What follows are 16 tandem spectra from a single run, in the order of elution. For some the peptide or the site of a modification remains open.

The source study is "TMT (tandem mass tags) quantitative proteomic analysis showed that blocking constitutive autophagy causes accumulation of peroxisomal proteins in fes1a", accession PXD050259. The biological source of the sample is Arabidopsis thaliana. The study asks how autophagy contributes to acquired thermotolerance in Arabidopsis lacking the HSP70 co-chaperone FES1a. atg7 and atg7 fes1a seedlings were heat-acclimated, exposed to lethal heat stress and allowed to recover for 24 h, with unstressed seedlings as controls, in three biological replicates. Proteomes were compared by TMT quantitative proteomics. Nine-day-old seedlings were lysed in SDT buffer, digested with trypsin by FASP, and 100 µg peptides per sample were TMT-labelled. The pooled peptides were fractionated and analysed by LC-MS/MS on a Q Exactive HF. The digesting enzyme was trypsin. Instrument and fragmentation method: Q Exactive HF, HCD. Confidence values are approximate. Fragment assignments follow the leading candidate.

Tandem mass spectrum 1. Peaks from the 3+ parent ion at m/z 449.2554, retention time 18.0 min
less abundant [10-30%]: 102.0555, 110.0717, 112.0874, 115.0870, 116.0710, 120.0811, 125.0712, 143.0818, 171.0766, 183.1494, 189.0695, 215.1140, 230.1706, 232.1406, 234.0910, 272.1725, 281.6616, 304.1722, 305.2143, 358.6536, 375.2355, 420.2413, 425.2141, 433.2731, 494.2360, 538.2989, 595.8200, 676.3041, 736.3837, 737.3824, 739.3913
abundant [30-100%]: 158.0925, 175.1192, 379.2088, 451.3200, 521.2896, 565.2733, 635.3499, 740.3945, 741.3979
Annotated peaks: y1 (175.1192), y1-NH3 (158.0925), intact tag (305.2143), imm(R-NH3) (112.0874), b1 (433.2731), imm(E) (102.0555), y2 (272.1725)
Sequence: (tmtpro)-QLEENRPR
Chance of being right: 40%
Could also be: nothing close
Observed mass: 1344.744 Da

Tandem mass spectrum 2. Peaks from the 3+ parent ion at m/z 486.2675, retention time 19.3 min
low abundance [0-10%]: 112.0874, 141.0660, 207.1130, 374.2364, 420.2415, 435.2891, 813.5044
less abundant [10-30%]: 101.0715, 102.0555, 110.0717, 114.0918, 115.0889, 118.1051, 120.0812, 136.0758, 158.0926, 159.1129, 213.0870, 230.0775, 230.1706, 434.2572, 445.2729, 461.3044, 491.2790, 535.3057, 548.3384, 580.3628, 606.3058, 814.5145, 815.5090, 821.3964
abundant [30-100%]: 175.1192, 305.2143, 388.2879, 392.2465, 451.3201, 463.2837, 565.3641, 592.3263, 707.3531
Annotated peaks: y1 (451.3201), intact tag (305.2143), b4 (707.3531), b2 (463.2837), b3 (592.3263), y2 (565.3641), b1 (392.2465), imm(E) (102.0555), b5 (821.3964), b2-H2O (445.2729), y2-NH3 (548.3384), a2 (435.2891)
Sequence: (tmtpro)-SAEDNANK(tmtpro)
Chance of being right: 98%
Could also be: nothing close
Formula: C48[13C]14H103N13[15N]4O22
Calculated mass: 1455.7815 Da
Intensity explained: 49%
Observed mass: 1455.781 Da
Residues whose order the peaks leave open: none

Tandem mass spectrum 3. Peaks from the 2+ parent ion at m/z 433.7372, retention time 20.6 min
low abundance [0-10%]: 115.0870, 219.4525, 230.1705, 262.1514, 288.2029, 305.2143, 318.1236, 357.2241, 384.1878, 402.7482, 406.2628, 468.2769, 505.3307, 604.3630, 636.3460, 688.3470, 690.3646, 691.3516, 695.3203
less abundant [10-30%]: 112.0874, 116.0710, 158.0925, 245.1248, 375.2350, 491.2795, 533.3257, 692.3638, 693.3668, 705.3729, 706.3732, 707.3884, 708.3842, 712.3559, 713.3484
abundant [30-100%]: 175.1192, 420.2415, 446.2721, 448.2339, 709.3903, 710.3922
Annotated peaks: no assignments
Sequence: unknown
Observed mass: 865.460 Da

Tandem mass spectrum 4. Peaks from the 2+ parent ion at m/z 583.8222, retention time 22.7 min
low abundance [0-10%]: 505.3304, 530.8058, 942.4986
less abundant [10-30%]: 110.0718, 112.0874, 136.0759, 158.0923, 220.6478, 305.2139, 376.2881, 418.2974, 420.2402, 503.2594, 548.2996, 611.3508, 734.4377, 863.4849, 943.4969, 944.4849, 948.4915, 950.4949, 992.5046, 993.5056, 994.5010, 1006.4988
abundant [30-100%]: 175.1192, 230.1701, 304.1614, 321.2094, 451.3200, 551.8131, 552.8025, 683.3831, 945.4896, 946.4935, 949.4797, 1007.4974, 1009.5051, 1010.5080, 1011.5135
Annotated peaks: y1 (175.1192), y2 (304.1614), intact tag (305.2139), y1-NH3 (158.0923), b4 (734.4377), b1 (418.2974), imm(R-NH3) (112.0874), b5 (863.4849), b2 (505.3304)
Sequence: (tmtpro)-ISTQEER
Chance of being right: 80%
Could also be: nothing close
Observed mass: 1165.630 Da

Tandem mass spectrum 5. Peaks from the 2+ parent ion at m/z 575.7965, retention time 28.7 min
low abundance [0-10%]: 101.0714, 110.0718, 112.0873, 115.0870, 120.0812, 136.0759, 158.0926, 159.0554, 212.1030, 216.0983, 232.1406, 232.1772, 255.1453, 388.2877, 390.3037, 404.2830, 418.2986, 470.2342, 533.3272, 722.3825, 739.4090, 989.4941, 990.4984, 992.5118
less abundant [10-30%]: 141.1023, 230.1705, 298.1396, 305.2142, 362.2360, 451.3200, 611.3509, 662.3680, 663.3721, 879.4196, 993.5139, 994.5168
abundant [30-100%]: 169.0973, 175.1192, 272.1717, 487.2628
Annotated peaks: y2 (272.1717), y1 (175.1192), intact tag (305.2142), b5 (879.4196), y1-NH3 (158.0926), y2-NH3 (255.1453), b1 (418.2986), imm(R-NH3) (112.0873), b2 (533.3272), a1 (390.3037)
Sequence: (tmtpro)-IDC(cam)ADPR
Chance of being right: 45%
Could also be: nothing close
Observed mass: 1149.578 Da

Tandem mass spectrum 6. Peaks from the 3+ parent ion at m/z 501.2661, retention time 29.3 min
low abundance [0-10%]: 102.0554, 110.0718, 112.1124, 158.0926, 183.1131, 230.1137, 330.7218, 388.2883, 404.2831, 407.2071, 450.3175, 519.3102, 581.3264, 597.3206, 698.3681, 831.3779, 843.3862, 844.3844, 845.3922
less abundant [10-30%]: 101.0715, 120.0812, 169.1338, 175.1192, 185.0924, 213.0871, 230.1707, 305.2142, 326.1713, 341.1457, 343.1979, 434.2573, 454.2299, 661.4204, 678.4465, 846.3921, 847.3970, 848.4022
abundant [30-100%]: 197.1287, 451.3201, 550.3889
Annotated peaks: y1 (451.3201), imm(Q) (101.0715), intact tag (305.2142), b1 (404.2831), b2 (519.3102), imm(E) (102.0554)
Sequence: (tmtpro)-VDC(cam)DEQK(tmtpro)
Chance of being right: 30%
Could also be: nothing close
Observed mass: 1500.776 Da

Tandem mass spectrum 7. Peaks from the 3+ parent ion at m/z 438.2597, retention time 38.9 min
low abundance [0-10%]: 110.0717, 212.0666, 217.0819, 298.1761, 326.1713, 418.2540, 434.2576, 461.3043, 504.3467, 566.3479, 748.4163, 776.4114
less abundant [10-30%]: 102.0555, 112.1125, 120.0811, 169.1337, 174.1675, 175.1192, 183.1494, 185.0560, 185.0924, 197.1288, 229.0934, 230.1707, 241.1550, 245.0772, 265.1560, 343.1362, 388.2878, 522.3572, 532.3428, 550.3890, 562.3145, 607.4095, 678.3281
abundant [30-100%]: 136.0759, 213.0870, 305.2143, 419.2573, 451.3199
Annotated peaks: no assignments
Sequence: unassigned
Observed mass: 1311.757 Da

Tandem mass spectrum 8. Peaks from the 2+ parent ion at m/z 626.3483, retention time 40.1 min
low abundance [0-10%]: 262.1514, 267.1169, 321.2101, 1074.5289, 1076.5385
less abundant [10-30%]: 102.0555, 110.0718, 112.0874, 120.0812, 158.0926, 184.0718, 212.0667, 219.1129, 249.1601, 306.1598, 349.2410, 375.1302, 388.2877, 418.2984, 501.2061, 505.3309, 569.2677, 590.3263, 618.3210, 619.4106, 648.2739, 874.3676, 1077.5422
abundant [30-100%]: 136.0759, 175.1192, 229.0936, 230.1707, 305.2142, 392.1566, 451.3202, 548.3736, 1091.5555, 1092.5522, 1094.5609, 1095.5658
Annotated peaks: y1 (175.1192), intact tag (305.2142), b2 (505.3309), y1-NH3 (158.0926), imm(R-NH3) (112.0874), imm(E) (102.0555), y5 (618.3210), b1 (418.2984)
Sequence: (tmtpro)-LSENSLER
Chance of being right: 50%
Could also be: (tmtpro)-LESSNELR 15%; (tmtpro)-ISEQIDSR 5%
The evidence is split between these peptides.
Observed mass: 1250.682 Da

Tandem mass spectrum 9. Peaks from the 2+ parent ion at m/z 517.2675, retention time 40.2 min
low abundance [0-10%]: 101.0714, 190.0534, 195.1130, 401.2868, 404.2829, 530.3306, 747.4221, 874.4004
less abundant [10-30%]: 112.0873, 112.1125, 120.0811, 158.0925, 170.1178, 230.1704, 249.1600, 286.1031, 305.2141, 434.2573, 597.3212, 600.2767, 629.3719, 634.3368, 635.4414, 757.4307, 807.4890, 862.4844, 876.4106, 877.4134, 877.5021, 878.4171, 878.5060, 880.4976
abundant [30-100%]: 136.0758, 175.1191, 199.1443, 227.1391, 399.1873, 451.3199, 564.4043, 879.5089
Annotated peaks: no assignments
Sequence: unknown
Observed mass: 1032.520 Da

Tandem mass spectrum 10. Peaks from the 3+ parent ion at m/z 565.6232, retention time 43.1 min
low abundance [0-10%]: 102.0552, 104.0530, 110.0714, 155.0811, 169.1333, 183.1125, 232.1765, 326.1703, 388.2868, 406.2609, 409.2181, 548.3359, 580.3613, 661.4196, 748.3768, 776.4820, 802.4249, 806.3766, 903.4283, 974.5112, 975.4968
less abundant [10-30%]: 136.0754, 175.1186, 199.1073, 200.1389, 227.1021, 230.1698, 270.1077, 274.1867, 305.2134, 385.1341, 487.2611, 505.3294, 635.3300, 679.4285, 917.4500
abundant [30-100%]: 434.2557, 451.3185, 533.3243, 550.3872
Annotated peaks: y1 (451.3185), imm(Y) (136.0754), intact tag (305.2134), b3 (635.3300), imm(E) (102.0552), y2 (580.3613), imm(M) (104.0530)
Sequence: (tmtpro)-NSEYADMEK(tmtpro)
Chance of being right: 40%
Could also be: nothing close
Observed mass: 1693.848 Da

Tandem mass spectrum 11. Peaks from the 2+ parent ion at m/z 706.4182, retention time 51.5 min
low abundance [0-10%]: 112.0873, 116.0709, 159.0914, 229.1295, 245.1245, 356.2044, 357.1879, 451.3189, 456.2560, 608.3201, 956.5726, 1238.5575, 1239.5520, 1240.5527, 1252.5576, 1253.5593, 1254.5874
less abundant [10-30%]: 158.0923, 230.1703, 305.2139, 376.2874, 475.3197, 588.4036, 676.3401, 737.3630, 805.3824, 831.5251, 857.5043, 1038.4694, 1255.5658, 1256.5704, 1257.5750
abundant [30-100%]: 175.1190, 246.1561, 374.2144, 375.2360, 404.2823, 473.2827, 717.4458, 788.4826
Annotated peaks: no assignments
Sequence: unknown
Observed mass: 1410.822 Da
Several fragments fit a peptide of similar m/z: (tmtpro)-STDEWDLSR, 2+, precursor 706.85. Ions: y1 (175.1190), y3 (375.2360), b3 (608.3201), y5 (676.3401), b4 (737.3630), y6 (805.3824), b6 (1038.4694)

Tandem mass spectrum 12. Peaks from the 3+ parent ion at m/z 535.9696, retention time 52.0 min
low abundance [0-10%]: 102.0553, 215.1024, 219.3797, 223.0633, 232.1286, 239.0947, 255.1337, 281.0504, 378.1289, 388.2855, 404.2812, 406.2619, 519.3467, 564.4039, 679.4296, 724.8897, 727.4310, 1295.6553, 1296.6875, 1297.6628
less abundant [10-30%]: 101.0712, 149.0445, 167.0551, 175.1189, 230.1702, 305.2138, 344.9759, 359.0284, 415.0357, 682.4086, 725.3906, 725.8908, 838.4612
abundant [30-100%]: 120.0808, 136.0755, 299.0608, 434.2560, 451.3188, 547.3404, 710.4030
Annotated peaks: no assignments
Sequence: unknown
Observed mass: 1604.887 Da

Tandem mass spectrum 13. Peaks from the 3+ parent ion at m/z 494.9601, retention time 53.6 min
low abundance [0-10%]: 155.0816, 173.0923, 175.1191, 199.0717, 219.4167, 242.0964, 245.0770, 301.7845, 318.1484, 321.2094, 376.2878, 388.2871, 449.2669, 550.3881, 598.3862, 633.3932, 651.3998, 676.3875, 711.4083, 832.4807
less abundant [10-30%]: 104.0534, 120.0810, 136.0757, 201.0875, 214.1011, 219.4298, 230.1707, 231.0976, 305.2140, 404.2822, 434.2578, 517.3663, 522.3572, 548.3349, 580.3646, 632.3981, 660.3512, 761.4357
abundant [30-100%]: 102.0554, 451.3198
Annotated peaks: y1 (451.3198), imm(E) (102.0554), b3 (632.3981), y2 (522.3572), b4 (761.4357), b1 (404.2822), intact tag (305.2140), b2 (517.3663), int EA (201.0875), int DE (245.0770), y3-H2O (633.3932), b5 (832.4807), int EA-CO (173.0923), a1 (376.2878), y3 (651.3998)
Sequence: (tmtpro)-VLDEAEAK(tmtpro)
Chance of being right: 95%
Could also be: nothing close
Formula: C53[13C]14H113N11[15N]4O21
Calculated mass: 1481.8587 Da
Intensity explained: 55%
Observed mass: 1481.858 Da
Residues whose order the peaks leave open: none

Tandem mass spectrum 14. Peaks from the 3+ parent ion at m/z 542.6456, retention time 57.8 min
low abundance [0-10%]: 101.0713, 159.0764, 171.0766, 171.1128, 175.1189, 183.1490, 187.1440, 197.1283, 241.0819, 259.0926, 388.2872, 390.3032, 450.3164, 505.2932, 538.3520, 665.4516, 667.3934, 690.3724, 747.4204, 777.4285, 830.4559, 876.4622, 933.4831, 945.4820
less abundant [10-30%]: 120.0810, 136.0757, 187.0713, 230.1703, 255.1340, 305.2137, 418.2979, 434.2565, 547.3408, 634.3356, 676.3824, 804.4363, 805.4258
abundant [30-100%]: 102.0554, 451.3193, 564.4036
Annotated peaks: y1 (451.3193), imm(E) (102.0554), y2 (564.4036), b3 (634.3356), intact tag (305.2137), b1 (434.2565), b5 (804.4363), b4 (747.4204), b2 (505.2932), b6 (933.4831)
Sequence: (tmtpro)-EAELGEELK(tmtpro)
Chance of being right: 99%
Could also be: nothing close
Formula: C59[13C]14H122N12[15N]4O24
Calculated mass: 1624.9169 Da
Intensity explained: 47%
Observed mass: 1624.915 Da
Residues whose order the peaks leave open: none
Looks chimeric with: (tmtpro)-IEEEASTLK(tmtpro), 3+, precursor 543.32. Ions: b2 (547.3408), y3 (665.4516), b3 (676.3824), b4 (805.4258), b5 (876.4622)

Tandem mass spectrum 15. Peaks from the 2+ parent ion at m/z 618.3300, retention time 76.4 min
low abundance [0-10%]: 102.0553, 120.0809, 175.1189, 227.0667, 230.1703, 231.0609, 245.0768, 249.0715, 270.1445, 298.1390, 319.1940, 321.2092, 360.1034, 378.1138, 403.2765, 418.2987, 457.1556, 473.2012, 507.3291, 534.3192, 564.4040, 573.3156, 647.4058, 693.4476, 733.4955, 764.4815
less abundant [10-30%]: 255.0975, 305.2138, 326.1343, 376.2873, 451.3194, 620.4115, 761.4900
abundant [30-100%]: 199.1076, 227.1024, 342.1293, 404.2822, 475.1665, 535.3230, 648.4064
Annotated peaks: no assignments
Sequence: none found
Observed mass: 1234.645 Da

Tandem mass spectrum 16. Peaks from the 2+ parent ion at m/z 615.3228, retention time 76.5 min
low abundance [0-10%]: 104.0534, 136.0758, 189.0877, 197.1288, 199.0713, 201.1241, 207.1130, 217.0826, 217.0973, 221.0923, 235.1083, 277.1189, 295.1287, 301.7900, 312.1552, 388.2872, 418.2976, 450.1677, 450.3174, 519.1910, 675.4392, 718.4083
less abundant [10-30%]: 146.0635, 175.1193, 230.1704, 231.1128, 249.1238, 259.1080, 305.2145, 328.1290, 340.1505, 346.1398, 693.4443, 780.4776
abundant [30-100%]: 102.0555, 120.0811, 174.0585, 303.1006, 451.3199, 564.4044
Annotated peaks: y1 (451.3199), b1 (174.0585), imm(E) (102.0555), y2 (564.4044), imm(F) (120.0811), b2 (303.1006), a1 (146.0635), y4 (780.4776), y3 (693.4443), int EF-H2O (259.1080), intact tag (305.2145), int EF-CO (249.1238), int SE-H2O (199.0713), imm(M) (104.0534), int SE (217.0826), b4-H2O (519.1910), b3 (450.1677), int FS (235.1083), int FS-H2O (217.0973), int SE-CO (189.0877), y3-H2O (675.4392), int EF (277.1189), int FS-CO (207.1130)
Sequence: (ac)-MEFSELK(tmtpro)
Chance of being right: 90%
Could also be: nothing close
Formula: C49[13C]7H89N9[15N]2O17S
Calculated mass: 1228.6334 Da
Intensity explained: 78%
Observed mass: 1228.631 Da
Residues whose order the peaks leave open: none